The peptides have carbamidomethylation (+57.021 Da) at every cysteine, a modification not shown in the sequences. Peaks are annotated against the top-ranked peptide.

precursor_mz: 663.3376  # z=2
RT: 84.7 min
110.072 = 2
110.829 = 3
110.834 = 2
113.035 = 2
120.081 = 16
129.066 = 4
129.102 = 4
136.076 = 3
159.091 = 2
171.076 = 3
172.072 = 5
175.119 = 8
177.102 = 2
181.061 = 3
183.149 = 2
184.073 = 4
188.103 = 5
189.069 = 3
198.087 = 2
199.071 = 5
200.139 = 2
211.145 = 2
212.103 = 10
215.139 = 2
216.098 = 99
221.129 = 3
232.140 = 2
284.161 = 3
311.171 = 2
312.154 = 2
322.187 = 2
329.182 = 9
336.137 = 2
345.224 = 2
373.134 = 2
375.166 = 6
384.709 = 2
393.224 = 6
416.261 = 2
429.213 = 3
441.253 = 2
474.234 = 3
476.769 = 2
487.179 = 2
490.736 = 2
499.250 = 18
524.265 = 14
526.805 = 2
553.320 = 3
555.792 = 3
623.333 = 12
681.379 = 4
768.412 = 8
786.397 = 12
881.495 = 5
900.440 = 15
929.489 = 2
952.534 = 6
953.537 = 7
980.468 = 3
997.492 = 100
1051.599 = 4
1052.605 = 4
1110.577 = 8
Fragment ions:
120.081 imm(F)
136.076 imm(Y)
175.119 y1
183.149 LP-CO internal
188.103 a2
198.087 b2-H2O
199.071 b2-NH3
211.145 LP internal
212.103 PN internal
216.098 b2
311.171 b3-H2O
312.154 b3-NH3
322.187 y2
329.182 b3
375.166 PNY internal
393.224 y3
474.234 PNYV internal
490.736 y8-NH3++
499.250 y8++
524.265 y4
555.792 y9++
623.333 y5
786.397 y6
900.440 y7
980.468 y8-NH3
997.492 y8
1110.577 y9
Candidate: TNLPNYVMAFR
Est. probability: 99%
Elemental formula: C60H92N16O16S; Calculated monoisotopic mass: 1324.6598 Da; Error: +0.6 ppm; Backbone bonds with an ion: 9 of 10; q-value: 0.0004; Protein match: Fad nad-binding domain-containing protein (A0A0F7SRQ1); Organism: Phaffia rhodozyma; Residues whose order the peaks leave open: T1-N2

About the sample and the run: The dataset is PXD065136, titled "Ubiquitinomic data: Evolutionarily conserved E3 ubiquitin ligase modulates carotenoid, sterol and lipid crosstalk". The analysed material came from Phaffia rhodozyma. Sample conditions: strain: CBS 6938; material: cells; time: 12 h culture; extract: K-ε-GG ubiquitin remnant peptide enrichment. The protease used was trypsin. Measured on Q Exactive HF-X (HCD).